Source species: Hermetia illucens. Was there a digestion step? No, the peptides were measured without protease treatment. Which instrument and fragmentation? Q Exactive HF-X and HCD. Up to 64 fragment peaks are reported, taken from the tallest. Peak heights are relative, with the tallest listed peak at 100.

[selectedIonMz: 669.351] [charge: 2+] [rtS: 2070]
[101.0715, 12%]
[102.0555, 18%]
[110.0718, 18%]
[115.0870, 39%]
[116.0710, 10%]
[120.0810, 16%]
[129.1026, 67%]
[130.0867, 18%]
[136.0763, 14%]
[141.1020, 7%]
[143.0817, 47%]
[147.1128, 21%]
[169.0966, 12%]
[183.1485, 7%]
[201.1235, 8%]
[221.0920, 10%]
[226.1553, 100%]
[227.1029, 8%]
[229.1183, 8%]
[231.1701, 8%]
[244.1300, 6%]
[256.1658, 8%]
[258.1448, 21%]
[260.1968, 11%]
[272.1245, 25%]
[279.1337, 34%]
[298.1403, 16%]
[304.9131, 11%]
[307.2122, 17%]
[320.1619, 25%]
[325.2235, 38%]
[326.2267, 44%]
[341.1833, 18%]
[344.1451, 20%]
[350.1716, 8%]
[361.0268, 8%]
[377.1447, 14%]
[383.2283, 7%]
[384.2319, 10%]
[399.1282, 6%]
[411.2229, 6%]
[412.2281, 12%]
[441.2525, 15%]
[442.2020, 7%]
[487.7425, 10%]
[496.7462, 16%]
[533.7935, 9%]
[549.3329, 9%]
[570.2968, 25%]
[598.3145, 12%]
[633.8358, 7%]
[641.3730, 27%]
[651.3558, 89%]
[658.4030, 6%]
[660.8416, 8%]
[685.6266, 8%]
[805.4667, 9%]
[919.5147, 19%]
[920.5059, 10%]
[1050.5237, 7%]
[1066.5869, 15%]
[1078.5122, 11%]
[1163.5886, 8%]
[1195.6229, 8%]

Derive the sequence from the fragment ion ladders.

Precursor m/z 669.351, charge 2+, neutral mass 1336.687 Da.

y ions read from the C-terminal end; the starting point is water plus a proton (19.018):
y1 147.1128: +128.0950 = K
y2 260.1968: +113.0840 = L/I
y? 658.4030: +398.2062 = a gap of unknown composition
y? 805.4667: +147.0637 = F
y? 919.5147: +114.0480 = N
y? 1066.5869: +147.0722 = F
y? 1195.6229: +129.0360 = E
Whole peptide (MH+) minus the last y ion: 142.07 = perhaps A + A

b series from the N-terminal end, starting value H+ (1.007):
b2 143.0817: +142.0744 = perhaps A + A
b3 272.1245: +129.0428 = E
b? 1078.5122: +806.3877 = a gap of unknown composition
Subtracting water and the last b ion from MH+: 241.17 = a mass that would fit K + L/I

From these steps alone: <gap 142.0744>EFNF<gap 398.2062>LK. Read L as L or I.

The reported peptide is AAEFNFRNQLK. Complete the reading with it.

AA weighs 142.074, for the gap of 142.0744.
RNQ weighs 398.203, for the gap of 398.2062.
Total: 1336.689 Da calculated, 1336.687 Da from the precursor.

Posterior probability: 99%
Annotation:
147.1128 → y1
260.1968 → y2
658.4030 → y5
805.4667 → y6
919.5147 → y7
1066.5869 → y8
533.7935 → y8^2
1195.6229 → y9
598.3145 → y9^2
633.8358 → y10^2
143.0817 → b2
272.1245 → b3
1078.5122 → b9
129.1026 → y1-H2O
130.0867 → y1-NH3
641.3730 → y5-NH3
115.0870 → a2
244.1300 → a3
660.8416 → precursor-NH3^2
101.0715 → imm(Q)
102.0555 → imm(E)
120.0810 → imm(F)